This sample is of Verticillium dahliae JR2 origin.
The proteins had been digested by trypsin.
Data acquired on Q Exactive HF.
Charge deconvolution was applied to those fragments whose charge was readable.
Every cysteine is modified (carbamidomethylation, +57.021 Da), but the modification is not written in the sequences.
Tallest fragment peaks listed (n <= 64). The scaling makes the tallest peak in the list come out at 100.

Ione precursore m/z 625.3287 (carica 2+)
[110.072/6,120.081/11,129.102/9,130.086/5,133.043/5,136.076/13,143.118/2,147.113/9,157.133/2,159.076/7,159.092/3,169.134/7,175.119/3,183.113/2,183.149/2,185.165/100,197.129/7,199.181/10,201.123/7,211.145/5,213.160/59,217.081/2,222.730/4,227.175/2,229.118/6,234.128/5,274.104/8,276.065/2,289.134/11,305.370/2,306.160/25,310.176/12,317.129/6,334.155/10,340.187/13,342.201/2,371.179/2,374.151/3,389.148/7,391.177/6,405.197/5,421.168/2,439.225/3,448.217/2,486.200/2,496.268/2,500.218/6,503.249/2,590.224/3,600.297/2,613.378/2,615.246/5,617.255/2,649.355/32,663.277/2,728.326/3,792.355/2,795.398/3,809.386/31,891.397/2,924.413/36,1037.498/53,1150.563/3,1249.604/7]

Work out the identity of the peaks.
147.113 (y1+ +K); 310.176 (y2+ +Y); 649.355 (y5+ +PLE); 809.386 (y6+ +C); 405.197 (y6++); 924.413 (y7+ +D); 1037.498 (y8+ +L); 213.160 (b2+ +VL); 129.102 (y1-H2O+); 130.086 (y1-NH3+); 792.355 (y6-NH3+); 185.165 (a2+); 183.149 (internal-PL-CO); 199.181 (internal-LL-CO); 201.123 (internal-LD-CO); 211.145 (internal-PL); 227.175 (internal-LL); 229.118 (internal-LD); 276.065 (internal-DC); 340.187 (internal-PLE); 342.201 (internal-LLD); 389.148 (internal-LDC); 486.200 (internal-LDCP); 500.218 (internal-CPLE); 503.249 (internal-PLEY); 133.043 (immonium C(cam)); 136.076 (immonium Y)

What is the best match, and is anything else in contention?
VLLDCPLEYK
Estimated probability: 0.99

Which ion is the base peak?
For m/z 185.165, the assignment is a2+: the first 2 residues (VL), charge 1+, minus CO.